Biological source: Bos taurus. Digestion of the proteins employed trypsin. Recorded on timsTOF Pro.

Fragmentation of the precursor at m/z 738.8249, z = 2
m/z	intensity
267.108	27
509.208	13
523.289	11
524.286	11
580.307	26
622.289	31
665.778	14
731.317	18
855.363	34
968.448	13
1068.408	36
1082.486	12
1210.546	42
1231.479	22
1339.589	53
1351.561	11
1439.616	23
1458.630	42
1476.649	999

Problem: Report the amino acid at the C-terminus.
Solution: Lysine, i.e. K.

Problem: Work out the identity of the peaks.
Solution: 267.108 (b2), 509.208 (b4), 523.289 (y5), 580.307 (y6), 622.289 (b5), 665.778 (b12++), 855.363 (y8), 968.448 (y9), 1068.408 (b10), 1082.486 (y10), 1210.546 (y11), 1231.479 (b11), 1339.589 (y12), 1476.649 (parent)

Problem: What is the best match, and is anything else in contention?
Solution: HEQNIDC[Carbamidomethyl]GGGYVK (99%)